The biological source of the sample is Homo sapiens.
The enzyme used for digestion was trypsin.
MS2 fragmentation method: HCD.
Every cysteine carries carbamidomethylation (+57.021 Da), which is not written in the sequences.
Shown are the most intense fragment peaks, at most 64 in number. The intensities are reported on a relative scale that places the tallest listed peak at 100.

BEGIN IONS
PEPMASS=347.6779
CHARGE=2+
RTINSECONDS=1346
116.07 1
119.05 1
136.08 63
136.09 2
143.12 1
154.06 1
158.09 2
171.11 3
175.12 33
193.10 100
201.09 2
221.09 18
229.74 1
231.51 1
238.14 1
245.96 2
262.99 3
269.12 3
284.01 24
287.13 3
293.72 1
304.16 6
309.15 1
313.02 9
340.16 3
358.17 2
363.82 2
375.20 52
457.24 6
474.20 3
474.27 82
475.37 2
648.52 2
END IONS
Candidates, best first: {"GYVAER": 0.95}
Mods: none; Matched intensity: 85%; Bond coverage: 4 of 5; Species: Homo sapiens; Neutral mass: 693.341 Da; Order taken from the database: G1-Y2
What each peak is: 175.12 [y(1) +R], 304.16 [y(2) +E], 375.20 [y(3) +A], 474.27 [y(4) +V], 221.09 [b(2) +GY], 158.09 [y(1)-NH3], 287.13 [y(2)-NH3], 358.17 [y(3)-NH3], 457.24 [y(4)-NH3], 193.10 [a(2)], 143.12 [internal VA-CO], 171.11 [internal VA], 201.09 [internal AE], 136.08 [Imm-Y]